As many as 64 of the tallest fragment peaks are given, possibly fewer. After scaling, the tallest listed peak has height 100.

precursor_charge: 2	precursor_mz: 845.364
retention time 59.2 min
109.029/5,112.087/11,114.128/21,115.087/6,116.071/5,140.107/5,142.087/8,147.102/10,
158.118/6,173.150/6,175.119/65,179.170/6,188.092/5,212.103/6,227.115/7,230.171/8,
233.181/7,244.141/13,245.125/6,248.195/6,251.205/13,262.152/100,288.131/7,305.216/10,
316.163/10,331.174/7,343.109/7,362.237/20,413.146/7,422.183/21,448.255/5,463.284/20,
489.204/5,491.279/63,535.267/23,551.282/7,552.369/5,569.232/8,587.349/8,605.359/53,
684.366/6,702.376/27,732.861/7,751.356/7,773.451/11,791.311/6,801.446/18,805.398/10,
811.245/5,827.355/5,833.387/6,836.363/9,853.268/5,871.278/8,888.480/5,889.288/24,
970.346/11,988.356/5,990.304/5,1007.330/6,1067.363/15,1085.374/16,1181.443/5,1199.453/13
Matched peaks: 175.119 -> y1 +R | 262.152 -> y2 +S | 1199.453 -> y9 | 362.237 -> b1 +[TMTpro]-G | 491.279 -> b2 +E | 244.141 -> y2-18 | 245.125 -> y2-17 | 1181.443 -> y9-18 | 463.284 -> a2 | 836.363 -> p-18^2 | 112.087 -> imm(R-17) | 305.216 -> tag ion
Plausible peptides:
1. [TMTpro]-GEYLMDY[Phospho]DGSR (confidence 45%)
2. [TMTpro]-GEY[Phospho]LMDYDGSR (confidence 40%)
Localization is not certain.

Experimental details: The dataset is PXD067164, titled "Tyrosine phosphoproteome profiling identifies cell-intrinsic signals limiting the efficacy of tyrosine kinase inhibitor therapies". The biological source of the sample is Homo sapiens. Sample details: material: cultured cancer cells; medium: RPMI-1640 with 10% FBS; extract: phosphotyrosine peptide immunoprecipitation then Fe-NTA enrichment. Proteolysis was carried out with trypsin. Instrument: Orbitrap Exploris 480; fragmentation: HCD.